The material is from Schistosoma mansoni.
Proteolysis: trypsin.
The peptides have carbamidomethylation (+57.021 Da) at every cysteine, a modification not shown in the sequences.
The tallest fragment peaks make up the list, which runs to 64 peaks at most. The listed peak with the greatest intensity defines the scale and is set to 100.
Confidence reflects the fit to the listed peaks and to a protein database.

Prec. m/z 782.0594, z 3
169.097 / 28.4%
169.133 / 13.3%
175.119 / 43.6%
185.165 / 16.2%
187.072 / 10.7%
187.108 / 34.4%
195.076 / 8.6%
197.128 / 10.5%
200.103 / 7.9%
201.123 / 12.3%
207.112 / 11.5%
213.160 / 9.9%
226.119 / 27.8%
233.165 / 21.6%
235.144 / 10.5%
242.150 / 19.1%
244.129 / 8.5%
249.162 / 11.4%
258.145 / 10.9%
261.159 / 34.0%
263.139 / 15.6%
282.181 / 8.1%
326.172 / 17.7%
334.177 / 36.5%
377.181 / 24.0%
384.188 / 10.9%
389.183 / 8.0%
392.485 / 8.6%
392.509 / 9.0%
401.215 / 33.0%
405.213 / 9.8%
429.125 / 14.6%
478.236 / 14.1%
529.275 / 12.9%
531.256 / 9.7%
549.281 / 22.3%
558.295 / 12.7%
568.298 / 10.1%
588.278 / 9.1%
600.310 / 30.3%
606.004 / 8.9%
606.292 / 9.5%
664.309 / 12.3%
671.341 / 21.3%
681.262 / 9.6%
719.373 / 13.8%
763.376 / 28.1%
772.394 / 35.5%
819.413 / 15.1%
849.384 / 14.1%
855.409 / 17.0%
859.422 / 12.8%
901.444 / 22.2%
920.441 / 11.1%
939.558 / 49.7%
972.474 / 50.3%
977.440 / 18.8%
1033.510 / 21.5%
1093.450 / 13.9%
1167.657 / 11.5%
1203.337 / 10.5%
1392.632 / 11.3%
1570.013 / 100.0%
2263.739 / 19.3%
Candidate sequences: {"SVFAPVELESEALAETAAQPER": "near certain, 98%"}
Precursor error: -1.3 ppm | Bonds covered: 11 of 21 | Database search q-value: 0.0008 | Precursor neutral mass: 2343.156 Da
Assignments: 169.097 is b2-H2O, 175.119 is y1, 187.108 is b2, 226.119 is internal TAA-H2O, 244.129 is internal TAA, 326.172 is internal PVE, 334.177 is b3, 384.188 is y3-NH3, 401.215 is y3, 405.213 is b4, 529.275 is y4, 568.298 is internal PVELE, 600.310 is y5, 671.341 is y6, 772.394 is y7, 901.444 is y8, 972.474 is y9